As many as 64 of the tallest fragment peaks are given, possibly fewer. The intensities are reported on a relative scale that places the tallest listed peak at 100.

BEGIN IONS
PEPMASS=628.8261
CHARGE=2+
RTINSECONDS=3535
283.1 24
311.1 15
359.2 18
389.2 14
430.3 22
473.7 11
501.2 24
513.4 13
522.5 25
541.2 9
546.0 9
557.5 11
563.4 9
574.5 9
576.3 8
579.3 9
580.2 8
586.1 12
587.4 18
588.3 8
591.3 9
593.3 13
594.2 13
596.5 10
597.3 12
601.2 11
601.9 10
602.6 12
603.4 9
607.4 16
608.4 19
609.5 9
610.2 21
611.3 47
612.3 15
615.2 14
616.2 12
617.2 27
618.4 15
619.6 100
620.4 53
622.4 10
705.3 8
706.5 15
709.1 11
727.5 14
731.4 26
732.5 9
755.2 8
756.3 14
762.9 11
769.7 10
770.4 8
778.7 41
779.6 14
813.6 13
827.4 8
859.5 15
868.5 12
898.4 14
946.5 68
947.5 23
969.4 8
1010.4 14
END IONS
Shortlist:
  YFSQVMAAALR, 99%
Modifications: none
Chemical formula: C57H89N15O15S
Calculated mass: 1255.6383 Da
Error: -0.5 ppm
Share of listed intensity explained: 35%
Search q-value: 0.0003
Labelled peaks: 359.2: y3; 430.3: y4; 501.2: y5; 731.4: y7; 859.5: y8; 946.5: y9; 311.1: b2; 756.3: b6; 827.4: b7; 898.4: b8; 969.4: b9; 283.1: a2; 619.6: prec-H2O++; 732.5: y7 M+1; 947.5: y9 M+1

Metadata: Digestion: trypsin. Method used for fragmentation: CID. Expect fragment mass errors of up to 0.5 m/z.